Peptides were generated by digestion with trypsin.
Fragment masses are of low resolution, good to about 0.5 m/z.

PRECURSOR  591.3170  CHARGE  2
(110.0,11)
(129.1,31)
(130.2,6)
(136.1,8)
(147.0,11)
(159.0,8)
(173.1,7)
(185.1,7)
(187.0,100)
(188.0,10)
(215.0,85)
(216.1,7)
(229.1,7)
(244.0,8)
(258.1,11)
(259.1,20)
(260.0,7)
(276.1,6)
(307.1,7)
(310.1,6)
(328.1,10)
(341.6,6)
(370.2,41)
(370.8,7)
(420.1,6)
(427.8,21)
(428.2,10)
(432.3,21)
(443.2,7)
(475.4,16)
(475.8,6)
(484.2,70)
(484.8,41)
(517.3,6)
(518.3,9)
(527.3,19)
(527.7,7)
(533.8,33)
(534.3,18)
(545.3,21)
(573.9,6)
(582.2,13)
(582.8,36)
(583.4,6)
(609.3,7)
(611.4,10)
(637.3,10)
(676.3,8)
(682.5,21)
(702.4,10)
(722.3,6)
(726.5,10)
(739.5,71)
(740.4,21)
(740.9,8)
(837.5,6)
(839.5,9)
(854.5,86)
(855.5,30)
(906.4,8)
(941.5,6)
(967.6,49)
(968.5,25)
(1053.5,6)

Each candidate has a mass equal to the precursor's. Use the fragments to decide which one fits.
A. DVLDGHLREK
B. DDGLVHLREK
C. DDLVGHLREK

Choice A, DVLDGHLREK.

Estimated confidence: high
Assignments: 147.0 -> y1, 276.1 -> y2, 432.3 -> y3, 545.3 -> y4, 682.5 -> y5, 739.5 -> y6, 370.2 -> y6(2+), 854.5 -> y7, 427.8 -> y7(2+), 967.6 -> y8, 484.2 -> y8(2+), 533.8 -> y9(2+), 215.0 -> b2, 328.1 -> b3, 443.2 -> b4, 637.3 -> b6, 906.4 -> b8, 518.3 -> b9(2+), 129.1 -> y1-18, 258.1 -> y2-18, 527.3 -> y4-18, 837.5 -> y7-17, 475.4 -> y8-18(2+), 310.1 -> b3-18, 187.0 -> a2, 609.3 -> a6, 582.2 -> p-18(2+), 110.0 -> imm. H, 740.4 -> y6+i, 855.5 -> y7+i, 968.5 -> y8+i